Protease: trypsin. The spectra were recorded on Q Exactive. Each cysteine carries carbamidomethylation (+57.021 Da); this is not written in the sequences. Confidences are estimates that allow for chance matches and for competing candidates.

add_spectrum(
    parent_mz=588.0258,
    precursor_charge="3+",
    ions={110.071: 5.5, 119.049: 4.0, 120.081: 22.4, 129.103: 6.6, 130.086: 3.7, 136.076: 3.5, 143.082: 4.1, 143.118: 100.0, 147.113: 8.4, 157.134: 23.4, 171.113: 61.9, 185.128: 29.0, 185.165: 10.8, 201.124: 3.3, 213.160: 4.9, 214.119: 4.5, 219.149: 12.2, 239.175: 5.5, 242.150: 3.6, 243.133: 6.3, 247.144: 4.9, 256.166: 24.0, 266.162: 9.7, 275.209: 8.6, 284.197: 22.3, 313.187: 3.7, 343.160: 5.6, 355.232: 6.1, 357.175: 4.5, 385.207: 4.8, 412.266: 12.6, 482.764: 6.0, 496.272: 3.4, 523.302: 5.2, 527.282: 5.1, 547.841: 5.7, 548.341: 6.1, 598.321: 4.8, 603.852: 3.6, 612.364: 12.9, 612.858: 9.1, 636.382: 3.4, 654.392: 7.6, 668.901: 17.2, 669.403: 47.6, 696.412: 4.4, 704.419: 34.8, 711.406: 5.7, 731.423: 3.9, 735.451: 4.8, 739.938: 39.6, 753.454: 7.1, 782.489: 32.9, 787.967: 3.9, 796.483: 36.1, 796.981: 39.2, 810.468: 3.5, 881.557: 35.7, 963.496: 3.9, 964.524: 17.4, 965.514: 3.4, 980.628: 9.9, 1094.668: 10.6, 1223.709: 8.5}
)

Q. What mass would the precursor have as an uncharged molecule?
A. 1761.056 Da, the result of (m/z minus 1.00728) times 3.

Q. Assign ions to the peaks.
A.
m/z 110.071: immonium H
m/z 129.103: y1-H2O
m/z 130.086: y1-NH3
m/z 143.082: int AA
m/z 143.118: a2
m/z 147.113: y1
m/z 157.134: int LA-CO
m/z 171.113: b2
m/z 185.128: int LA
m/z 185.165: int VL-CO
m/z 201.124: int SI
m/z 213.160: int VL
m/z 214.119: int NV
m/z 243.133: int LE
m/z 256.166: int LAA
m/z 266.162: int HK
m/z 275.209: y2
m/z 284.197: b3
m/z 313.187: int NVV
m/z 343.160: int ENV
m/z 355.232: b4
m/z 357.175: int LEN
m/z 385.207: int AALE
m/z 412.266: y3
m/z 547.841: y10^2+
m/z 548.341: y10^2+ isotope
m/z 603.852: y11-NH3^2+
m/z 612.364: y11^2+
m/z 668.901: y12^2+
m/z 669.403: y6
m/z 704.419: y13^2+
m/z 731.423: y14-NH3^2+
m/z 739.938: y14^2+
m/z 782.489: y7
m/z 787.967: y15-NH3^2+
m/z 796.483: y15^2+
m/z 796.981: y15^2+ isotope
m/z 881.557: y8
m/z 980.628: y9
m/z 1094.668: y10
m/z 1223.709: y11

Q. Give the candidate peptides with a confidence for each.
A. AVLAALENVVLGSIHKK
Reliability: almost certain, 99%

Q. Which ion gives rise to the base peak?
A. Assignment for m/z 143.118: a2, i.e. the first 2 residues (AV), charge 1+, minus CO.

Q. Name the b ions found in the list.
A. b2, b3 and b4.

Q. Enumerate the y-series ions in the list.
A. y1, y2, y3, y6, y7, y8, y9, y10, y11, y12, y13, y14 and y15.

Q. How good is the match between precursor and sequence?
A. Calculation gives m/z 588.0244, hence an error of +2.4 ppm.